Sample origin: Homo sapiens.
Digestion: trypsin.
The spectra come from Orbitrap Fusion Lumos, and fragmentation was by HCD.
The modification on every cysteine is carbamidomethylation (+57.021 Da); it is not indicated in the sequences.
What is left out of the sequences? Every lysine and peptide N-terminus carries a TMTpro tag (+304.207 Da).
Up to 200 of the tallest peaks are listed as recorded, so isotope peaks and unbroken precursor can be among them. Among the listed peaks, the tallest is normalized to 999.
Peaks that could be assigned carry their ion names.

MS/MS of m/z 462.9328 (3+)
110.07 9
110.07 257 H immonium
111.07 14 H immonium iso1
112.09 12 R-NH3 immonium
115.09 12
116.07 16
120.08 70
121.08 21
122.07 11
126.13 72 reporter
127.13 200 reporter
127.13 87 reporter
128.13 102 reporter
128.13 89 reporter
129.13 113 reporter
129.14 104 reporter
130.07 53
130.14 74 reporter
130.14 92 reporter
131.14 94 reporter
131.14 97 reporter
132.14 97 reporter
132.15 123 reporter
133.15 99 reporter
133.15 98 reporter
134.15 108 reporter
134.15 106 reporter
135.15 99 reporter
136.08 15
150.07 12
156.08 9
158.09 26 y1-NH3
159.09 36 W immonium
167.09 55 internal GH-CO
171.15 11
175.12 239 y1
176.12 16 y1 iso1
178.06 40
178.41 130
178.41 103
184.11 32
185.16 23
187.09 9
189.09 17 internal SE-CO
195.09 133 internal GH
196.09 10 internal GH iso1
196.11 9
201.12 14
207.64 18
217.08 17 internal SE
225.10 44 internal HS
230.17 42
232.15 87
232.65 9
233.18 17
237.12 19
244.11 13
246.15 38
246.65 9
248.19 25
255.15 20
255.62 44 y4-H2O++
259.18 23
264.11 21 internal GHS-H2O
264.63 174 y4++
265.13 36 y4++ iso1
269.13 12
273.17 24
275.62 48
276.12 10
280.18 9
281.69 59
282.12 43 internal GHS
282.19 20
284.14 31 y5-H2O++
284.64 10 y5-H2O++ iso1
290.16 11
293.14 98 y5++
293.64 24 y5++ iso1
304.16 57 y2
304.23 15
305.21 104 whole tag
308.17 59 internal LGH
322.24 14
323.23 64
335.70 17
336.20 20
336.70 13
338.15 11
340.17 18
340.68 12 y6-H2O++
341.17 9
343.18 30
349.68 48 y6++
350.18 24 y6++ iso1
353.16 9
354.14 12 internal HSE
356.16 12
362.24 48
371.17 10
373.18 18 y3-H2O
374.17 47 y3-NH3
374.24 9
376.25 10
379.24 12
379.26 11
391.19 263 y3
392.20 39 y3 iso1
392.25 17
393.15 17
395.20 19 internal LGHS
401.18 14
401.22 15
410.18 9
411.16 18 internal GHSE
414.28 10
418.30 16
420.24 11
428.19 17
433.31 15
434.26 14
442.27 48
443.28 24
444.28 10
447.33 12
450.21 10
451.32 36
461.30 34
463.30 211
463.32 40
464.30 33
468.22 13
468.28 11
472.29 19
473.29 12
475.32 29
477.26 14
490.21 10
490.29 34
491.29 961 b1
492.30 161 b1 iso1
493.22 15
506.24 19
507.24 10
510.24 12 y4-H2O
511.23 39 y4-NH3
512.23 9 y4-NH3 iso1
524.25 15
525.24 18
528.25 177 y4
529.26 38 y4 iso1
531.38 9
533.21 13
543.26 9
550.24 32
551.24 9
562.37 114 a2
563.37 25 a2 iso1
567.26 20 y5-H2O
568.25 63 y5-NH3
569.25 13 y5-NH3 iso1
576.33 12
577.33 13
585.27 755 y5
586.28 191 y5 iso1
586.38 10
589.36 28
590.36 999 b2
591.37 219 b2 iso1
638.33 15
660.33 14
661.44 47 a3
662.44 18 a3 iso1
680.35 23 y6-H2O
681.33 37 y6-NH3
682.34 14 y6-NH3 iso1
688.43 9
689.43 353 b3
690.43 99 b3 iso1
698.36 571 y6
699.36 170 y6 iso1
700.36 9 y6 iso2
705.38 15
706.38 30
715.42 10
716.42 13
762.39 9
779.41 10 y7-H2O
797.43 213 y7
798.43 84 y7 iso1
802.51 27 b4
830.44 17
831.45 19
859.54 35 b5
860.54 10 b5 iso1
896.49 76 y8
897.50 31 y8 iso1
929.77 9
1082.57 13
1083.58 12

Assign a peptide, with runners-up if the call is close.
WVVLGHSER - 0.99

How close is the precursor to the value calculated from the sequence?
With a calculated m/z of 462.9320, the error comes to +1.8 ppm.

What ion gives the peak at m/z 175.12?
The ion y1 gives the peak at m/z 175.12; it corresponds to the last residue (R), charge 1+.

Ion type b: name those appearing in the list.
b1, b2, b3, b4 and b5.

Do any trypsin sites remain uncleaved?
Missed cleavages: none.